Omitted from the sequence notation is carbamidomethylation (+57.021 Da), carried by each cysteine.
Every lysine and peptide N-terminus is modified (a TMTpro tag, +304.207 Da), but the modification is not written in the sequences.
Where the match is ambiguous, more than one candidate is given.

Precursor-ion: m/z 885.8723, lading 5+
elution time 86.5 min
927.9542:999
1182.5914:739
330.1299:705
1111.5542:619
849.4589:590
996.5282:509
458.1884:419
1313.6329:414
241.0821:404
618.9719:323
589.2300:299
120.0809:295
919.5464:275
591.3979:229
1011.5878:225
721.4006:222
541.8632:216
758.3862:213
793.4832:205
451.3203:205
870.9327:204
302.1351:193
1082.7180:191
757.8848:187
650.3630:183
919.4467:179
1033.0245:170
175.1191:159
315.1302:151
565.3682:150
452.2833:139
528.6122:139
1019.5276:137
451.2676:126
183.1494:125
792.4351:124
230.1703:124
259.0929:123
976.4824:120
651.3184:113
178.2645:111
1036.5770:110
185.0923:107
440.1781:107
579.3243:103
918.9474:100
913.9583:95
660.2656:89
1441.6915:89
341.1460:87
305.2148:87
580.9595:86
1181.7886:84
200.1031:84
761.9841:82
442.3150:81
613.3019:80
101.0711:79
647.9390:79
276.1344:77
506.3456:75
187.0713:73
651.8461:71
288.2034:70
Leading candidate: FILDGWHEM[+15.9949]EPENPLFQPSPSMNNLVAQKK (very likely, 90%)
Elemental formula: C182[13C]21H313N43[15N]6O56S2
Theoretical neutral mass: 4424.3119 Da
Precursor mass error: +3.0 ppm
Share of listed intensity explained: 22%
Bonds covered: 14 of 29
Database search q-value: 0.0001
Protein match: Hydroxyacyl-coenzyme A dehydrogenase, mitochondrial (Hadh, Q61425)
Position in protein: 272-301
Protein's organism: Mus musculus
Residues the ladder does not order: L3-D4, G5-W6, H7-E8, M9-Q17, P18-S19, P20-M22
Fragment annotation:
451.3203  y1
442.3150  y2^2
506.3456  y3^2
1082.7180  y4
541.8632  y4^2
1181.7886  y5
591.3979  y5^2
647.9390  y6^2
761.9841  y8^2
919.5464  y11^2
1011.5878  y13^2
452.2833  b1
565.3682  b2
793.4832  b4
1036.5770  b6
651.8461  b8^2
341.1460  PEN internal
101.0711  immonium Q
120.0809  immonium F
305.2148  intact tag

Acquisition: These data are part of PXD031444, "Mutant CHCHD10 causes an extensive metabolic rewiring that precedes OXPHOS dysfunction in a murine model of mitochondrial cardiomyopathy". Source species: Mus musculus. Conditions of this sample: material: heart. For digestion, trypsin was used. Note that the data were acquired on Orbitrap Fusion Lumos with HCD fragmentation.